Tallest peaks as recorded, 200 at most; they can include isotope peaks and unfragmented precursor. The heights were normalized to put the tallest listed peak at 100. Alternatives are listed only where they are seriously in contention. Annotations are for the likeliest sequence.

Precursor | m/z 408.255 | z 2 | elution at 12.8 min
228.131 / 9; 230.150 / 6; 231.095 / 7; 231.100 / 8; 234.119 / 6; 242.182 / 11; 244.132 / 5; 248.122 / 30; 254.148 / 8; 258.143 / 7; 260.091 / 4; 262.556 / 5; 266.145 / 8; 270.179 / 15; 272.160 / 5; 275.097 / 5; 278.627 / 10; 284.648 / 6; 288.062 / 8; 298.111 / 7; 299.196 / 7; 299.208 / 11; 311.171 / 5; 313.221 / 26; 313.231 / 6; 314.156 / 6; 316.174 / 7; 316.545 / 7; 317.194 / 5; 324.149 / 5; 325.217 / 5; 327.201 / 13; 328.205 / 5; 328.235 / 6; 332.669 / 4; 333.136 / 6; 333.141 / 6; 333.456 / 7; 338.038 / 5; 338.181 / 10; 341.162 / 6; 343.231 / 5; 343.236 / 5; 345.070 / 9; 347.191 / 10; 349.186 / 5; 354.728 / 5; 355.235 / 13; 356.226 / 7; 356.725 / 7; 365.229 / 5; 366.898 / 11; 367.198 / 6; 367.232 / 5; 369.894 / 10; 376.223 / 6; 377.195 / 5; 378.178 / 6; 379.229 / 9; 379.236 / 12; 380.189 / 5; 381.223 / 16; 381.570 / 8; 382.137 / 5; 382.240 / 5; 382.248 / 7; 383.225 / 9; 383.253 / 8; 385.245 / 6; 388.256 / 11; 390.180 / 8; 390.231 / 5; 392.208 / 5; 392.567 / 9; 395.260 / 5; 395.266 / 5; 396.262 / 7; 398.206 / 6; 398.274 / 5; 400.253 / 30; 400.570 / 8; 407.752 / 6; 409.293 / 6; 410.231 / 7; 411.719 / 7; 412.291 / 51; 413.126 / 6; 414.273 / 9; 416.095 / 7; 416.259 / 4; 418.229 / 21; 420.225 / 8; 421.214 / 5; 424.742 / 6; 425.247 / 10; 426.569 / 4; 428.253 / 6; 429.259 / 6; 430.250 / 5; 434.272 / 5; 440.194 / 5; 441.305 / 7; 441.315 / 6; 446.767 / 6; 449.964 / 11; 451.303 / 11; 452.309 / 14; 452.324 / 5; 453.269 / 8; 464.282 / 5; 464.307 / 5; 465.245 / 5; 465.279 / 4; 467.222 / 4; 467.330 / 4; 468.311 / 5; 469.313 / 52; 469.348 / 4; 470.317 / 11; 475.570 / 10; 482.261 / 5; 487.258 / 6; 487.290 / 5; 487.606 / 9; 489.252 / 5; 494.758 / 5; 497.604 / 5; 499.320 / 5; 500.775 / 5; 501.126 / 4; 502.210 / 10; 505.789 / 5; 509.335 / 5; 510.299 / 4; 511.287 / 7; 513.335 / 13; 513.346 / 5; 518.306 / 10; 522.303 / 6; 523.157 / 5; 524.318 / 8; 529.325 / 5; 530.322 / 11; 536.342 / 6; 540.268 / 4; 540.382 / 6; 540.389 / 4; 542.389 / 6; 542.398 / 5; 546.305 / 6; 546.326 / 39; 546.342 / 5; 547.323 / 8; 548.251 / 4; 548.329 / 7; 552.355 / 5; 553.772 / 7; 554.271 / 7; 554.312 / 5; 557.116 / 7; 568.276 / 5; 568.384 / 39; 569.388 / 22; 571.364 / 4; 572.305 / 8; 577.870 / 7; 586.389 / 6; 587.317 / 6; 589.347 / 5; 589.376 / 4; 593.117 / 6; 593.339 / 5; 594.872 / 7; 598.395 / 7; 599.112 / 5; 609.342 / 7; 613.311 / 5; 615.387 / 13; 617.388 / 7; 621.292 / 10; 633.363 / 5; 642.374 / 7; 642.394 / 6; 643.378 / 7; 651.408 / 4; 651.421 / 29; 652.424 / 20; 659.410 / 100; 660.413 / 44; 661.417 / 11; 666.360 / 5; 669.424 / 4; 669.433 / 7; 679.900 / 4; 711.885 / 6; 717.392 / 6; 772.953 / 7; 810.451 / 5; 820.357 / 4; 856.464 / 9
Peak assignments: y6 (659.41), b5 (469.31), int VLKA (412.29), y6 13C (660.41), y5 (546.33), b6 (568.38), y2 (248.12), int KAVT (400.25), b7-H2O (651.42), int LKA (313.22), b6 13C (569.39), y4 (418.23), b7-H2O 13C (652.42), b3 (270.18), b5-H2O (451.30), y6 13C2 (661.42), a3 (242.18), int KAV (299.21), b5 13C (470.32), y3 (347.19), int AVT-H2O (254.15), y2-NH3 (231.10), b7 (669.43), y6-NH3 (642.37), a5 (441.32), b4 (398.27), int AVT (272.16), a6 (540.39)
Putative peptide: GVLKAVTQ
Assignment confidence: very high, 99%
Modified residues: none
Molecular formula: C36H66N10O11
Bond coverage: 6 of 7
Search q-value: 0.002
Neutral mass: 814.495 Da

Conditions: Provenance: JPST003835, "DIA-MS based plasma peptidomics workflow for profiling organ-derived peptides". Species of origin: Mus musculus. The sample: material: cerebellum; extract: endogenous peptide extract. Take into account that no protease digestion was applied to these peptides. Spectra were acquired on timsTOF HT.